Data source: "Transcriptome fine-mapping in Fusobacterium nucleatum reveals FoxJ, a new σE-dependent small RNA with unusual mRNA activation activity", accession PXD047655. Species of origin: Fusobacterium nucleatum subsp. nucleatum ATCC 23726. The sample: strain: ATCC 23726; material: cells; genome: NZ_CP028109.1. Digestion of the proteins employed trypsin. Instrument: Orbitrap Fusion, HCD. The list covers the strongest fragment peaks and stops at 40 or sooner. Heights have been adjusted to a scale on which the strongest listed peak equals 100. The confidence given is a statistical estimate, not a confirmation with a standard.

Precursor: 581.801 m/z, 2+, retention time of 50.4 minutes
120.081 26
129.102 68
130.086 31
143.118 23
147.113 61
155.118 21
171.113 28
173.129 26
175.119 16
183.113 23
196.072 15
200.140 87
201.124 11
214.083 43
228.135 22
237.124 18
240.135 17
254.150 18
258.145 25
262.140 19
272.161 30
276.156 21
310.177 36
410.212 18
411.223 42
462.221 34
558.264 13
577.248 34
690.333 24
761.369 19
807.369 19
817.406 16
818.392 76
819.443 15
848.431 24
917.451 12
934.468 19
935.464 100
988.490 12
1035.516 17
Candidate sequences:
#1 NLSGIRDMEK: probable
Modifications: none | Formula: C47H83N15O17S | Calculated monoisotopic mass: 1161.5812 Da | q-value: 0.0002 | Source protein: Small ribosomal subunit protein uS2 (rpsB, Q8RIH7) | Protein positions: 148-157 | Order not shown by the fragments: N1-L2, G4-M8
Fragment assignments: y(1) (147.113), y(2) (276.156), y(7) (848.431), y(8) (935.464), b(2) (228.135), y(1)-18 (129.102), y(1)-17 (130.086), y(2)-18 (258.145), y(8)-18 (917.451), a(2) (200.140)